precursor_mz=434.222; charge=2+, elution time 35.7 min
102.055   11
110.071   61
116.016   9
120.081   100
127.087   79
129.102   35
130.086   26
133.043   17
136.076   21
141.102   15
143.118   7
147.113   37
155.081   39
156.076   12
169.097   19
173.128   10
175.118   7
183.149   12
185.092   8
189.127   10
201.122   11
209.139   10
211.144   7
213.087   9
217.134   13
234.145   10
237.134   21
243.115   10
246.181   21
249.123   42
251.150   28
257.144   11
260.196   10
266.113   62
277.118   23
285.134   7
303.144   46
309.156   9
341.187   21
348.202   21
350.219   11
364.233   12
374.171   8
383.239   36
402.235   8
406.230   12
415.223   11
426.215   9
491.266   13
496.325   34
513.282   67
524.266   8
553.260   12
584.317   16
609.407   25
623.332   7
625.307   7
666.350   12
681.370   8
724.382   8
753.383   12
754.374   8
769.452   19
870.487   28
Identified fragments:
imm(F): 120.081
y4: 513.282
b3-H2O: 266.113
imm(H): 110.071
y2: 303.144
PLH internal: 348.202
y6²⁺: 341.187
y5: 584.317
y4²⁺: 257.144
a1: 102.055
y6: 681.370
y2-H2O: 285.134
Matches:
1. EGPAPLHF 0.99
PTMs: none; Chemical formula: C41H58N10O11; Theoretical neutral mass: 866.4287 Da; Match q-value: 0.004; Neutral mass: 866.429 Da; Specificity: one end was not made by the enzyme; Residues whose order the peaks leave open: E1-G2, P5-L6, H7-F8

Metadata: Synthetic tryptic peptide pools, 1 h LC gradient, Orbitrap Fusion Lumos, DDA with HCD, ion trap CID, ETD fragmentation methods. Recorded for this sample: run type: standard; material: synthetic tryptic peptide pool. Which fragmentation method? HCD. The peptides are synthetic standards.